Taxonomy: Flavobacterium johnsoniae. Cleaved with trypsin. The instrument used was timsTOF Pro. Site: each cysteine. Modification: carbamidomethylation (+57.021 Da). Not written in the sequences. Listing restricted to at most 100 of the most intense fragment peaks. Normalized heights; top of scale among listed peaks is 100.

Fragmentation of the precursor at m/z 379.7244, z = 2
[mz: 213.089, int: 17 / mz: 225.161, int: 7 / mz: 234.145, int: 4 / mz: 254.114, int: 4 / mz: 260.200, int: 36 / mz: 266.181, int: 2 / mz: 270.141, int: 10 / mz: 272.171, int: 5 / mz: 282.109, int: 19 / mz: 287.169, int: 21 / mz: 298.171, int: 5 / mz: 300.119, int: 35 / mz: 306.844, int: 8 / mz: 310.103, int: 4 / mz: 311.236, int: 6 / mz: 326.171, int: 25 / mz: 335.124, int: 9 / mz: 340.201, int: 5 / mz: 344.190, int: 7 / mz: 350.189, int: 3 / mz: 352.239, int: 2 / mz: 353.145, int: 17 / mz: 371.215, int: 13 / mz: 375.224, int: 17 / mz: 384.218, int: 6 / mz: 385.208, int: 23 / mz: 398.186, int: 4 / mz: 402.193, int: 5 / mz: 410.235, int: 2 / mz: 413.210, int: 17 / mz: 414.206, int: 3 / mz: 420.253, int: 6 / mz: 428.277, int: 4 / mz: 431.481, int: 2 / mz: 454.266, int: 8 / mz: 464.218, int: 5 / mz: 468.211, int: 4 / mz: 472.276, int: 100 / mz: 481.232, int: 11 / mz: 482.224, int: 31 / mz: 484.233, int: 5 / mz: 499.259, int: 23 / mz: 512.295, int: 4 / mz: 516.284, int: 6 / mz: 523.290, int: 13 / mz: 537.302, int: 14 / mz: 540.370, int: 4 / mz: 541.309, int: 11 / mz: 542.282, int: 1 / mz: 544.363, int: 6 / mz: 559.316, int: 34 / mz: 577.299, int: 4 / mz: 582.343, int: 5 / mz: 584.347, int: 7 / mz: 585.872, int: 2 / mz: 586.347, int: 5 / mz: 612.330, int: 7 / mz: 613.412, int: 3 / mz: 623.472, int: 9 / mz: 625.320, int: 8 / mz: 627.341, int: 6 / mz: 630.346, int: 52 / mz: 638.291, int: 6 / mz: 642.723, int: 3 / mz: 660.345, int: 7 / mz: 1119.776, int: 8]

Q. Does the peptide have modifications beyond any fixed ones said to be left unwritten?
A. No, none.

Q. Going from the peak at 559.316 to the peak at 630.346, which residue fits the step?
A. Gap 71.030: alanine (A), residue mass 71.037.

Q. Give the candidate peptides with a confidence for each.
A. KASPDLK [0.99]

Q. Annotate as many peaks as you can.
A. 213.089 is int. PD; 260.200 is y2+; 270.141 is b3-NH3+; 282.109 is int. SPD-H2O; 287.169 is b3+; 300.119 is int. SPD; 326.171 is int. PDL; 371.215 is parent-NH3++; 375.224 is y3+; 384.218 is b4+; 454.266 is y4-H2O+; 472.276 is y4+; 481.232 is b5-H2O+; 482.224 is b5-NH3+; 499.259 is b5+; 542.282 is y5-NH3+; 559.316 is y5+; 612.330 is b6+; 630.346 is y6+

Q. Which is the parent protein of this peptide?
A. CTP synthase (pyrG, A5FHA4), residues 272 to 278.

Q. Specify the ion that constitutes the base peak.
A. It is y4+ at m/z 472.276: the last 4 residues (PDLK), charge 1+.